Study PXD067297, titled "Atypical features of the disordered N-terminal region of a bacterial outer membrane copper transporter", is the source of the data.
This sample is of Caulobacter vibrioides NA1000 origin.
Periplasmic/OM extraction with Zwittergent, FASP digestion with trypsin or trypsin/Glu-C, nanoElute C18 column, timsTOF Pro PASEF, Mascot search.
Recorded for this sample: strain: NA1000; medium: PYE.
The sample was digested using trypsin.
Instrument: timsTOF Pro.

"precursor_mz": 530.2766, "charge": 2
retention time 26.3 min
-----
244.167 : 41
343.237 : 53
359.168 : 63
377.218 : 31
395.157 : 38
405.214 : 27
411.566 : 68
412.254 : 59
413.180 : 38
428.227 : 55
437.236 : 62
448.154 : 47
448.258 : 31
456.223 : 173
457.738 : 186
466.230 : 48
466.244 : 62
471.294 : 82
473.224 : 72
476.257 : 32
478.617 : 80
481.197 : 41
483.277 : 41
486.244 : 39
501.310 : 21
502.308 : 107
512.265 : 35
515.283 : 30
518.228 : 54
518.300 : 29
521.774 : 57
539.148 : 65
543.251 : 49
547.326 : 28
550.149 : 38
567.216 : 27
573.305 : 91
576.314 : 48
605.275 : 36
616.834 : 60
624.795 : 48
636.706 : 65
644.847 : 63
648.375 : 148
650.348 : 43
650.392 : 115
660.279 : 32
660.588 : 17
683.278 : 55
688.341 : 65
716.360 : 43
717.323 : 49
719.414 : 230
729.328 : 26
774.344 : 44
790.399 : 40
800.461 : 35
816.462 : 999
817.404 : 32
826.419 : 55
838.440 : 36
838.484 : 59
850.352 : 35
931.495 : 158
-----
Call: GADPAFSAVPK
Chance of being right: 0.99
Close rivals: none
PTMs: none
Calculated mass: 1058.5397 Da
Bond coverage: 7 of 10
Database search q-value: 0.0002
Protein match: Nucleotidyltransferase-like domain-containing protein (CCNA_00992, A0A0H3C579)
Location: 177-187
Stretches of unproven order: G1-A2, S7-A8, P10-K11
Fragment ions: 244.167 (y2); 343.237 (y3); 405.214 (int(FSAV)); 457.738 (y9-NH3^2); 501.310 (y5); 521.774 (precursor-NH3^2); 573.305 (int(PAFSAV)); 648.375 (y6); 717.323 (b8); 719.414 (y7); 816.462 (y8); 931.495 (y9)